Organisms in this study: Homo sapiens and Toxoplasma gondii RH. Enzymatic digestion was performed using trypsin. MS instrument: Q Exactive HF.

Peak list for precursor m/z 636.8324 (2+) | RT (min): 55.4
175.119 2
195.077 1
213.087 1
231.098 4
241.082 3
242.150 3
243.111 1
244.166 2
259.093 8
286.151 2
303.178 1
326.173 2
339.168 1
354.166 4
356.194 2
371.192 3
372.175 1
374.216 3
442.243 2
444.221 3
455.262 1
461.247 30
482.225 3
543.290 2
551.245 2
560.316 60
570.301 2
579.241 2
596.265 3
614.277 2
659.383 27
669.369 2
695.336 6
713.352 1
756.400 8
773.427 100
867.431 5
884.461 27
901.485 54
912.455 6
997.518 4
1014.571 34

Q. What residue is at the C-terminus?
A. The residue is arginine (R).

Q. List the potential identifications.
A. {"EELQNVVSAQR": 0.99}

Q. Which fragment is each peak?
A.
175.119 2 y1+
195.077 1 ?
213.087 1 ?
231.098 4 a2+
241.082 3 b2-H2O+
242.150 3 internal LQ
243.111 1 internal QN
244.166 2 ?
259.093 8 b2+
286.151 2 y2-NH3+
303.178 1 y2+
326.173 2 ?
339.168 1 ?
354.166 4 b3-H2O+
356.194 2 internal LQN
371.192 3 internal ELQ
372.175 1 b3+
374.216 3 y3+
442.243 2 y8-H2O++
444.221 3 y4-NH3+
455.262 1 internal LQNV
461.247 30 y4+
482.225 3 b4-H2O+
543.290 2 y5-NH3+
551.245 2 ?
560.316 60 y5+
570.301 2 ?
579.241 2 ?
596.265 3 b5-H2O+
614.277 2 b5+
659.383 27 y6+
669.369 2 ?
695.336 6 b6-H2O+
713.352 1 b6+
756.400 8 y7-NH3+
773.427 100 y7+
867.431 5 ?
884.461 27 y8-NH3+
901.485 54 y8+
912.455 6 ?
997.518 4 ?
1014.571 34 y9+

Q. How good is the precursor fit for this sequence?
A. By calculation the m/z is 636.8308, which means an error of +2.6 ppm.

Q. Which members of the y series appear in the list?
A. y1, y2, y3, y4, y5, y6, y7, y8 and y9.

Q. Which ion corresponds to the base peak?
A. m/z 773.427 is identified as y7+, representing the last 7 residues (NVVSAQR), charge 1+.

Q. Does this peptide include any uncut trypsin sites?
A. It has none.